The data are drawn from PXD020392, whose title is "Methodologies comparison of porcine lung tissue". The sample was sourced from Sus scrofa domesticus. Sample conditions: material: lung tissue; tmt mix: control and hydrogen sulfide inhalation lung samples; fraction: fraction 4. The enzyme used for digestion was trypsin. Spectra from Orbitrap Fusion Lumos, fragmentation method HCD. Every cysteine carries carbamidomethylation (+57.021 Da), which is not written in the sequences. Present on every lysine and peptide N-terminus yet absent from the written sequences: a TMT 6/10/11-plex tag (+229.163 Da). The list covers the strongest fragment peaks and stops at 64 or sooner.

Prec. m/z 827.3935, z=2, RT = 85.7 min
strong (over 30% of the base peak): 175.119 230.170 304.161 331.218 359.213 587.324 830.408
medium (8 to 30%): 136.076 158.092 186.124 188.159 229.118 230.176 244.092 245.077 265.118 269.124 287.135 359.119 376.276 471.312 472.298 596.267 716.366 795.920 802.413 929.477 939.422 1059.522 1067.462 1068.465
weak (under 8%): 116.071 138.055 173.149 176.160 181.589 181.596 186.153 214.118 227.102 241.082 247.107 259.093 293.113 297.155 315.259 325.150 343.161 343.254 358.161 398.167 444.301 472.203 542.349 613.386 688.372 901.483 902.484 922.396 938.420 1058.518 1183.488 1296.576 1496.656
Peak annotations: 175.119: y1 +R | 304.161: y2 +E | 596.267: y4 +YE | 938.420: y7 +NVE | 1067.462: y8 +E | 359.213: b1 +E | 472.298: b2 +L | 587.324: b3 +D | 716.366: b4 +E | 830.408: b5 +N | 929.477: b6 +V | 1058.518: b7 +E | 158.092: y1-NH3 | 287.135: y2-NH3 | 331.218: a1 | 444.301: a2 | 688.372: a4 | 802.413: a5 | 901.483: a6 | 186.124: int NV-CO | 214.118: int NV | 229.118: int LD | 241.082: int EE-H2O | 244.092: int EN | 245.077: int DE | 259.093: int EE | 265.118: int EY-CO | 293.113: int EY | 325.150: int ENV-H2O | 343.161: int ENV | 358.161: int LDE | 359.119: int DEN | 472.203: int LDEN | 136.076: imm. Y | 230.170: whole tag | 902.484: a6 13C | 1059.522: b7 13C
Interpretation: ELDENVEYEER [0.99]
PTMs: only the fixed ones
Chemical formula: C67[13C]4H109N16[15N]O28
Matched intensity: 77%
Bond coverage: 9 of 10
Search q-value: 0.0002
Measured neutral mass: 1652.772 Da
Order taken from the database: Y8-E9